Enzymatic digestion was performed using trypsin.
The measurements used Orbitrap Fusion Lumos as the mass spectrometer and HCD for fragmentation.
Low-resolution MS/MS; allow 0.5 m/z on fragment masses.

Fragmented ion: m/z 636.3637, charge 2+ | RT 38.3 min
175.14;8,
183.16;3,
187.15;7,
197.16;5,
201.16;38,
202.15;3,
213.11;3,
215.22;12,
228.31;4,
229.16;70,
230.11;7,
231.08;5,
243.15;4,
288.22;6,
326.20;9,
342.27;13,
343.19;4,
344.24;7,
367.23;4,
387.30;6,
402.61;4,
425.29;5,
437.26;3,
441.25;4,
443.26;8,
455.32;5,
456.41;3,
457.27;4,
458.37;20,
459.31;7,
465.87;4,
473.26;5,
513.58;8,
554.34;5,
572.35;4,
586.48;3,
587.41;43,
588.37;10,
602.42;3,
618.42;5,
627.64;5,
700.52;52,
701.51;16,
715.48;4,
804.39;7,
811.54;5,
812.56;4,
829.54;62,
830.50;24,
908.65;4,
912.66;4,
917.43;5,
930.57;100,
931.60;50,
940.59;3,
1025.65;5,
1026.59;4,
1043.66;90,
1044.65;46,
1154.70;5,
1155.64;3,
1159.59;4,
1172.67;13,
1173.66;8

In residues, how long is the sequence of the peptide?
Residue count: 11.

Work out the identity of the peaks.
y1 = 175.14 | a2 = 201.16 | b2 = 229.16 | y2 = 288.22 | b3 = 342.27 | y3 = 387.30 | b4-H2O = 425.29 | y4-NH3 = 441.25 | b4 = 443.26 | y4 = 458.37 | y4 iso1 = 459.31 | y8^2 = 465.87 | y9-H2O^2 = 513.58 | b5-H2O = 554.34 | b5 = 572.35 | y5 = 587.41 | y5 iso1 = 588.37 | y6 = 700.52 | y6 iso1 = 701.51 | y7-H2O = 811.54 | y7 = 829.54 | y7 iso1 = 830.50 | y8-H2O = 912.66 | y8 = 930.57 | y8 iso1 = 931.60 | y9-H2O = 1025.65 | y9 = 1043.66 | y9 iso1 = 1044.65 | y10-H2O = 1154.70 | y10 = 1172.67 | y10 iso1 = 1173.66

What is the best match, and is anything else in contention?
VELTEIEAVIR (confidence 99%)

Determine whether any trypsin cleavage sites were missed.
None present.

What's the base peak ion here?
mz=930.57; ion=y8; description=the last 8 residues (TEIEAVIR), charge 1+